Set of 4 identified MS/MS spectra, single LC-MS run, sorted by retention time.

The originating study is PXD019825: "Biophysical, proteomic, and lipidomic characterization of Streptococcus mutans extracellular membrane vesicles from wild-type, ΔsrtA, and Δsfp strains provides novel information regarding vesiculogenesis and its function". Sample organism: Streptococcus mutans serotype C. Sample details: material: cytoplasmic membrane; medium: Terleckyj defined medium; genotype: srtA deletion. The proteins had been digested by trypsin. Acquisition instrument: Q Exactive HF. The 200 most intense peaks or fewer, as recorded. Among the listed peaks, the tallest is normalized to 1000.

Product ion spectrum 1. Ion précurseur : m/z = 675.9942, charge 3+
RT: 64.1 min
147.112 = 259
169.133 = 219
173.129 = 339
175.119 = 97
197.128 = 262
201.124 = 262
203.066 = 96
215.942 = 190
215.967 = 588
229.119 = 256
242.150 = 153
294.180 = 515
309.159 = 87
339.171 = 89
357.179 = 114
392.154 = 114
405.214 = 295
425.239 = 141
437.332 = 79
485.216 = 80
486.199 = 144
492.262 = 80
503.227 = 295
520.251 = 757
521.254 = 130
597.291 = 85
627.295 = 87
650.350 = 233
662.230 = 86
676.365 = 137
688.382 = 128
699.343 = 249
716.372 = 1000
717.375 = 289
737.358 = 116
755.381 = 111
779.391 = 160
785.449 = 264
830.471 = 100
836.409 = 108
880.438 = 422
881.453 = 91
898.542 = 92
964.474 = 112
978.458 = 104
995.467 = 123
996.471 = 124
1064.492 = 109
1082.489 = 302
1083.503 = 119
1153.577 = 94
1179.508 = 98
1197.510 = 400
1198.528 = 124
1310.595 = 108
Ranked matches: {"KNNYPVLDSDTENLEFK": "99%"}
Modified residues: none
Protein's organism: Streptococcus mutans
Peak identities: 147.11 y1; 169.13 int PV-28; 197.13 int PV; 201.12 int LD-28; 203.07 int DS; 229.12 int LD; 294.18 y2; 309.16 b5^2; 339.17 b3-18; 357.18 int ENL; 392.15 int NNY; 405.21 y3-18; 425.24 int PVLD; 503.23 b4-17; 520.25 b4; 521.25 b4 13C; 627.30 int PVLDSD; 650.35 y5; 699.34 b6-17; 716.37 b6; 717.38 b6 13C; 779.39 y6; 880.44 y7; 995.47 y8; 996.47 y8 13C; 1064.49 y9-18; 1082.49 y9; 1179.51 y10-18; 1197.51 y10; 1310.60 y11

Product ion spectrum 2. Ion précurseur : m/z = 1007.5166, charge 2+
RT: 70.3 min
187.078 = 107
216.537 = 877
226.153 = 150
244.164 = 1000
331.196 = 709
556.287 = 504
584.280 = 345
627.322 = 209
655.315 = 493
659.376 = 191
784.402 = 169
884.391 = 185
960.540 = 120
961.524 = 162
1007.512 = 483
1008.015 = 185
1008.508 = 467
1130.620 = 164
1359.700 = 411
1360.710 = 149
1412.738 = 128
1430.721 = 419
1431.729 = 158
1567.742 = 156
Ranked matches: {"LDFAHANDGISLTTQVSPK": "90%"}
Modified residues: none
Protein's organism: Streptococcus mutans
Peak identities: 226.15 y2-18; 244.16 y2; 331.20 y3; 556.29 a5; 584.28 b5; 627.32 a6; 655.32 b6; 659.38 y6; 784.40 y15^2; 884.39 b8; 960.54 y9; 1007.51 parent^2; 1008.02 parent^2 13C; 1130.62 y11; 1359.70 y13; 1360.71 y13 13C; 1412.74 y14-18; 1430.72 y14; 1431.73 y14 13C; 1567.74 b15-17

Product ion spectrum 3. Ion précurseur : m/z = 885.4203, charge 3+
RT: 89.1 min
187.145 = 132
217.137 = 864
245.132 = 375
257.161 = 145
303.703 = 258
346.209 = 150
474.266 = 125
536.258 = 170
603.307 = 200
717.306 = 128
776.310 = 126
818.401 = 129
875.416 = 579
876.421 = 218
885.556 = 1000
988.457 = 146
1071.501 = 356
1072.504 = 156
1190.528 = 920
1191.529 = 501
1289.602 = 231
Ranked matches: {"MIAEDSEIVTIYVGEEGSQEQAQK": "90%"}
Modified residues: none
Protein's organism: Streptococcus mutans
Peak identities: 217.14 a2; 245.13 b2; 257.16 y2-18; 346.21 y3; 474.27 y4; 603.31 y5; 776.31 b7; 818.40 y7; 875.42 y8; 876.42 y8 13C; 988.46 b9; 1071.50 b10-18; 1072.50 b10-18 13C; 1190.53 y11; 1191.53 y11 13C; 1289.60 y12

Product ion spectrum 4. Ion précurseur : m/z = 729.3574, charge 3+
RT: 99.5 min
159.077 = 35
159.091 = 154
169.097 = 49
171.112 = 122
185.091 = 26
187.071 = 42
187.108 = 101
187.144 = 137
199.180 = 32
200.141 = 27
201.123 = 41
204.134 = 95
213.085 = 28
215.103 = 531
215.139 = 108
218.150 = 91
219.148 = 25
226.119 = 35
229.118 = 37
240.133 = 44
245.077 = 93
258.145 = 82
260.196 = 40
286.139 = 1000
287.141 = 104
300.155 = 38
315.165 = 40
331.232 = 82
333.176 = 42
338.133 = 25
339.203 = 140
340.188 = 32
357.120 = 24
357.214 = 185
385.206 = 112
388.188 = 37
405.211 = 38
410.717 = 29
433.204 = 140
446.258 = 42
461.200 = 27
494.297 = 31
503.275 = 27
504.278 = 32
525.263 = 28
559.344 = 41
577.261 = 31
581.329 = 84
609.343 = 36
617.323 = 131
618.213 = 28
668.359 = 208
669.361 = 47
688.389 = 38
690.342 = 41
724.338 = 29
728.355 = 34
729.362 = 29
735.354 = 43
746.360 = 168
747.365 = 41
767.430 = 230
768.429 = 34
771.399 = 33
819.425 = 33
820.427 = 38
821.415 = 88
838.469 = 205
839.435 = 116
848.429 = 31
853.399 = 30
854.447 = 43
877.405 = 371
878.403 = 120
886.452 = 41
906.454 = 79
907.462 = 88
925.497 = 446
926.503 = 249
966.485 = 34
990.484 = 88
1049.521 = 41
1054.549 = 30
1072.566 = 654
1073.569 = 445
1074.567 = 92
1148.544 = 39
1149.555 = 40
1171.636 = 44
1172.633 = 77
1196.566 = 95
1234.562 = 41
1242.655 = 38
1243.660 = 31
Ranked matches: {"ETLKYGFIDEIMENNELK": "90%"}
Modified residues: none
Protein's organism: Streptococcus mutans
Peak identities: 213.09 b2-18; 260.20 y2; 300.16 y5-18^2; 503.28 y4; 525.26 b9-18^2; 617.32 y5; 729.36 parent^3; 746.36 y6; 747.37 y6 13C; 821.42 b7-18; 839.44 b7; 877.41 y7; 878.40 y7 13C; 990.48 y8; 1049.52 b9-18; 1196.57 b10; 1234.56 y10